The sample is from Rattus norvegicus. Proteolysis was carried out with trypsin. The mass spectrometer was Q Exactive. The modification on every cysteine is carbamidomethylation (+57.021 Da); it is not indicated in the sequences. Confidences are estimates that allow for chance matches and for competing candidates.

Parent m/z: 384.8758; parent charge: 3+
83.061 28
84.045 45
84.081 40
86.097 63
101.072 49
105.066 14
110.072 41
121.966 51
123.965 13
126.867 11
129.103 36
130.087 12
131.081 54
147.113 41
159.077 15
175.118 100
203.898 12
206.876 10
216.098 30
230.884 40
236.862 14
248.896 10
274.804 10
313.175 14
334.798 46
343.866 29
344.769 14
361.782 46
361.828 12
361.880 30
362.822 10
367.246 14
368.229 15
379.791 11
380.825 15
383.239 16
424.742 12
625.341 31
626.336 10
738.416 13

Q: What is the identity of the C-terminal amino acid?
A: K = lysine.

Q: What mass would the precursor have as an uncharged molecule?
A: A neutral mass of 1151.606 Da follows from (m/z − 1.00728) × 3.

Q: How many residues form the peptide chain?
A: Its length is 10 residues.

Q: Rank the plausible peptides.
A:
* ASQQINQHVK [0.99]

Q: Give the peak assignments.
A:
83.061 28 n/a
84.045 45 immonium Q-NH3
84.081 40 immonium K-NH3
86.097 63 immonium L/I
101.072 49 immonium Q
105.066 14 n/a
110.072 41 immonium H
121.966 51 n/a
123.965 13 n/a
126.867 11 n/a
129.103 36 y1-H2O
130.087 12 y1-NH3
131.081 54 a2
147.113 41 y1
159.077 15 b2
175.118 100 n/a
203.898 12 n/a
206.876 10 n/a
216.098 30 n/a
230.884 40 n/a
236.862 14 n/a
248.896 10 n/a
274.804 10 n/a
313.175 14 y5^2
334.798 46 n/a
343.866 29 n/a
344.769 14 n/a
361.782 46 n/a
361.828 12 n/a
361.880 30 n/a
362.822 10 n/a
367.246 14 n/a
368.229 15 n/a
379.791 11 n/a
380.825 15 n/a
383.239 16 y3
424.742 12 n/a
625.341 31 y5
626.336 10 n/a
738.416 13 y6

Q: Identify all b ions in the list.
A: b2.